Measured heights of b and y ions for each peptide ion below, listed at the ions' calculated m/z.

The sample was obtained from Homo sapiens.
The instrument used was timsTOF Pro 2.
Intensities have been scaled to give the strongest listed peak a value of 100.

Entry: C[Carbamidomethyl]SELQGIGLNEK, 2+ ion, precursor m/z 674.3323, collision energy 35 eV
[377.1125,66] <b3+>
[390.1983,71] <y3+>
[560.3038,54] <y5+>
[673.3879,44] <y6+>
[730.4094,89] <y7+>
[858.4680,100] <y8+>
[971.5520,17] <y9+>
[1100.5946,8] <y10+>
[1187.6266,33] <y11+>

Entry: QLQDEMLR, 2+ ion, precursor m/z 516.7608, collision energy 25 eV
[242.1499,56] <b2+>
[288.2030,38] <y2+>
[370.2085,36] <b3+>
[419.2435,79] <y3+>
[548.2861,35] <y4+>
[663.3130,100] <y5+>
[791.3716,78] <y6+>
[858.4026,13] <b7+>
[904.4557,34] <y7+>

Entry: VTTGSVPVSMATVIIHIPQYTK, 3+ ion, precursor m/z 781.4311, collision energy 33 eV
[302.1711,11] <b3+>
[359.1925,18] <b4+>
[443.7427,22] <y7++>
[446.2245,15] <b5+>
[500.2847,12] <y8++>
[545.2930,17] <b6+>
[556.8268,9] <y9++>
[606.3610,22] <y10++>
[636.3351,23] <y5+>
[692.4034,22] <y12++>
[749.4192,20] <y6+>
[757.9236,19] <y13++>
[797.4371,1] <b16++>
[801.4396,18] <y14++>
[850.9738,18] <y15++>
[886.4781,14] <y7+>
[899.5002,100] <y16++>
[949.0344,48] <y17++>
[966.5348,13] <b19++>
[992.5504,47] <y18++>
[999.5622,15] <y8+>
[1021.0612,16] <y19++>
[1071.5850,26] <y20++>
[1112.6462,11] <y9+>
[1122.1089,15] <y21++>
[1312.7623,11] <y11+>

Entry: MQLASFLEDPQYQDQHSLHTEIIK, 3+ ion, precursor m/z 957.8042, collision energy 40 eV
[260.1064,53] <b2+>
[373.1904,59] <b3+>
[444.2275,87] <b4+>
[531.2595,60] <b5+>
[603.3355,83] <y10++>
[603.3712,24] <y5+>
[678.3279,72] <b6+>
[740.4301,34] <y6+>
[791.4120,46] <b7+>
[806.4099,59] <y13++>
[853.5142,43] <y7+>
[918.9656,53] <y15++>
[920.4546,61] <b8+>
[940.5462,32] <y8+>
[976.4791,88] <y16++>
[1035.4816,46] <b9+>
[1041.0004,96] <y17++>
[1066.4913,55] <b18++>
[1077.6051,26] <y9+>
[1097.5424,100] <y18++>
[1171.0765,69] <y19++>
[1214.5927,96] <y20++>
[1250.0659,13] <b21++>
[1250.1112,43] <y21++>
[1306.6079,45] <b22++>
[1306.6532,61] <y22++>
[1370.6825,38] <y23++>

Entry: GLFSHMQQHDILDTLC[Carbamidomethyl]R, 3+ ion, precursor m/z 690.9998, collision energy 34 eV
[405.2133,47] <b4+>
[448.2337,49] <y3+>
[533.7480,20] <b9++>
[549.2814,40] <y4+>
[571.7848,73] <y9++>
[591.2615,100] <b10++>
[664.3083,39] <y5+>
[673.3126,61] <b6+>
[704.3455,58] <b12++>
[761.8590,66] <b13++>
[765.3636,50] <y12++>
[777.3923,75] <y6+>
[833.8931,45] <y13++>
[877.4091,61] <y14++>
[890.4764,49] <y7+>
[929.4298,25] <b8+>
[950.9433,64] <y15++>
[1005.5034,29] <y8+>
[1007.4853,45] <y16++>
[1142.5623,22] <y9+>

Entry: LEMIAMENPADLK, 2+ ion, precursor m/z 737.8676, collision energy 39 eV
[243.1339,50] <b2+>
[543.3137,76] <y5+>
[558.2956,66] <b5+>
[657.3566,100] <y6+>
[689.3361,81] <b6+>
[786.3992,65] <y7+>
[917.4397,90] <y8+>
[988.4768,68] <y9+>
[1101.5609,44] <y10+>

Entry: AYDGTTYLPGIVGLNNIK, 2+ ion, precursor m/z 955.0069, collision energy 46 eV
[350.1347,14] <b3+>
[407.1561,17] <b4+>
[488.2827,32] <y4+>
[508.2038,28] <b5+>
[601.3668,14] <y5+>
[609.2515,13] <b6+>
[658.3882,59] <y6+>
[757.4567,36] <y7+>
[772.3148,54] <b7+>
[870.5407,21] <y8+>
[885.3989,26] <b8+>
[927.5622,26] <y9+>
[982.4517,13] <b9+>
[1024.6150,100] <y10+>
[1039.4731,9] <b10+>
[1137.6990,44] <y11+>
[1251.6256,19] <b12+>
[1300.7623,15] <y12+>
[1401.8101,10] <y13+>
[1502.8577,23] <y14+>

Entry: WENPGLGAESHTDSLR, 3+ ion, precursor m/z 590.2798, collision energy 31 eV
[316.1292,69] <b2+>
[364.6879,71] <y6++>
[375.2350,35] <y3+>
[430.1721,62] <b3+>
[490.2620,59] <y4+>
[591.3097,94] <y5+>
[593.2966,85] <y11++>
[670.3337,100] <y13++>
[697.3304,68] <b6+>
[727.3552,39] <y14++>
[797.8602,62] <b15++>
[815.4006,46] <y7+>
[1015.4803,24] <y9+>
[1072.5018,46] <y10+>
[1185.5858,15] <y11+>

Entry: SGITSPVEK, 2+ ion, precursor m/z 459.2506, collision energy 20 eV
[258.1448,70] <b3+>
[446.2245,65] <b5+>
[472.2766,46] <y4+>
[543.2773,50] <b6+>
[559.3086,100] <y5+>
[642.3457,38] <b7+>
[660.3563,88] <y6+>
[771.3883,57] <b8+>

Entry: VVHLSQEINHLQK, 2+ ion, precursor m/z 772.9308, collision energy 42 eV
[275.1714,47] <y2+>
[336.2030,46] <b3+>
[388.2554,73] <y3+>
[449.2871,35] <b4+>
[525.3143,79] <y4+>
[536.3191,31] <b5+>
[639.3573,67] <y5+>
[752.4413,8] <y6+>
[793.4203,69] <b7+>
[881.4839,61] <y7+>
[906.5043,58] <b8+>
[1009.5425,53] <y8+>
[1020.5472,45] <b9+>
[1096.5746,100] <y9+>
[1209.6586,80] <y10+>
[1346.7175,36] <y11+>

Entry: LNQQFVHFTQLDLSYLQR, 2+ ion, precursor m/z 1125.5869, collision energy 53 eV
[631.3198,73] <b5+>
[666.3569,100] <y5+>
[779.4410,15] <y6+>
[867.4471,64] <b7+>
[894.4680,84] <y7+>
[1014.5156,46] <b8+>
[1356.7059,36] <b11+>

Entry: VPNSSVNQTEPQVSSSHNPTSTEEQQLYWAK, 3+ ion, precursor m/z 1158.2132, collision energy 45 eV
[533.2719,98] <y8++>
[584.3038,53] <b6+>
[826.4053,83] <b8+>
[927.4531,81] <b9+>
[946.9403,72] <b18++>
[1056.4956,84] <b10+>
[1153.5483,100] <b11+>
[1160.5457,50] <y20++>
[1204.5516,80] <b23++>
[1333.1023,74] <b25++>